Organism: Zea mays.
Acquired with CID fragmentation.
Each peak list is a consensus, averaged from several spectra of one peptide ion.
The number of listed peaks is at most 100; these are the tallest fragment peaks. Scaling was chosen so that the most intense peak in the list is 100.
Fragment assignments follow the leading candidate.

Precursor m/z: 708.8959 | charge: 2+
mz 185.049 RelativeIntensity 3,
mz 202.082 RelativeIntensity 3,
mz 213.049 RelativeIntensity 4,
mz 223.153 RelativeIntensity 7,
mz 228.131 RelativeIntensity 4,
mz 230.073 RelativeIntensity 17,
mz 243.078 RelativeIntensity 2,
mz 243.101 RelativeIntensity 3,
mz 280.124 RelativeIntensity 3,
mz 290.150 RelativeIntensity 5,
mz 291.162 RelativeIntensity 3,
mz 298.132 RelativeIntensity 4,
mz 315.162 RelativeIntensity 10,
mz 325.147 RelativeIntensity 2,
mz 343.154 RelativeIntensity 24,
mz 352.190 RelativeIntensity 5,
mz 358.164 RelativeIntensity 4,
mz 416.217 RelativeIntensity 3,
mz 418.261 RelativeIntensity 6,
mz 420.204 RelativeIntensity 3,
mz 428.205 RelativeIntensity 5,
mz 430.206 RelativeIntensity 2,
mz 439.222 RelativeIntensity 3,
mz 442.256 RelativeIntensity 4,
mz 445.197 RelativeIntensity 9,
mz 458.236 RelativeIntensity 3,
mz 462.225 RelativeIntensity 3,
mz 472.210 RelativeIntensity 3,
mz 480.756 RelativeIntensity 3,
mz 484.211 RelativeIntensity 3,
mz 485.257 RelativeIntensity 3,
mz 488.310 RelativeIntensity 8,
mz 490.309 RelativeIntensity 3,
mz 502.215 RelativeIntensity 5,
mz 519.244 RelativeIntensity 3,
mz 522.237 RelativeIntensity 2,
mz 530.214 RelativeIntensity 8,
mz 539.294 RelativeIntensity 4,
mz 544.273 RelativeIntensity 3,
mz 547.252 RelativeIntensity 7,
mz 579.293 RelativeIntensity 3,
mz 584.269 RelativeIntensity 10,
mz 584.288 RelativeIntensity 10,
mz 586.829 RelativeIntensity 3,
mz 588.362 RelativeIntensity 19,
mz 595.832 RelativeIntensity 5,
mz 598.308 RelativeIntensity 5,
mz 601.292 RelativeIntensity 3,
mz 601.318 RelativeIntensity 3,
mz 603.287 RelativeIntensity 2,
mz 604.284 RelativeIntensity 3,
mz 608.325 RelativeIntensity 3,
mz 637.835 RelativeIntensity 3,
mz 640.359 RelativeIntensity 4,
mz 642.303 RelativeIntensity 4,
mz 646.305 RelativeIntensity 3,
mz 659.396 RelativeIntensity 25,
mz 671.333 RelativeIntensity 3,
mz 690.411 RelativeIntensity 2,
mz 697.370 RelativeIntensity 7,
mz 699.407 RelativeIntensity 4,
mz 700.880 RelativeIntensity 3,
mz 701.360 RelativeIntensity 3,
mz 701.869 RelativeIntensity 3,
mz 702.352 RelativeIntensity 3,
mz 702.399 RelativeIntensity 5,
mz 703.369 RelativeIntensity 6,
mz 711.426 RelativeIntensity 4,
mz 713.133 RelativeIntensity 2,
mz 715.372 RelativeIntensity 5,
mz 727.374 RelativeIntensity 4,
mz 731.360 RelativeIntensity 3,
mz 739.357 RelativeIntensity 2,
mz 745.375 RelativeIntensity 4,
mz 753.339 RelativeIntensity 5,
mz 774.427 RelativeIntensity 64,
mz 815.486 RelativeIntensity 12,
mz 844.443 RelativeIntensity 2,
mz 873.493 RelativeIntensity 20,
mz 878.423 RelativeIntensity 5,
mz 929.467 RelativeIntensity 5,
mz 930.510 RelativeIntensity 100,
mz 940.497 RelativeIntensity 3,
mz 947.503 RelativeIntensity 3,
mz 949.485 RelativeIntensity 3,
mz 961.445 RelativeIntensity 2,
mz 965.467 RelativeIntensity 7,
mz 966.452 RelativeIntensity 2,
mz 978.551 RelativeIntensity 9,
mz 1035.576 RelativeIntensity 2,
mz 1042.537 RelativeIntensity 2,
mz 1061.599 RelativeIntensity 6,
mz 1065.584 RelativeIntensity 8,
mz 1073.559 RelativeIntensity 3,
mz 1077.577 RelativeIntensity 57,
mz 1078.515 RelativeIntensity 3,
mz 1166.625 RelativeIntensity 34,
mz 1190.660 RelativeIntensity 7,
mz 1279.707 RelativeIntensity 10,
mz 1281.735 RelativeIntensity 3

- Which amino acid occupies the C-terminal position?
  That is arginine (R).

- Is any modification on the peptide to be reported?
  Negative.

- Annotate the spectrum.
  488.310 (y4), 702.399 (y6 +VD), 815.486 (y7 +L), 978.551 (y8 +Y), 1065.584 (y9 +S), 1166.625 (y10 +T), 1279.707 (y11 +I), 640.359 (y11++), 352.190 (b3 +HIT), 439.222 (b4 +S), 715.372 (b6 +YL), 929.467 (b8 +VD), 1042.537 (b9 +L), 584.288 (b5-H2O), 697.370 (b6-H2O), 223.153 (a2)

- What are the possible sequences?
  {"HITSYLVDLLSR": "99%"}

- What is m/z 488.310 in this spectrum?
  m/z 488.310 represents y4, namely the last 4 residues (LLSR), charge 1+.

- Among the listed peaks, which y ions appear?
  y4, y6, y7, y8, y9, y10 and y11.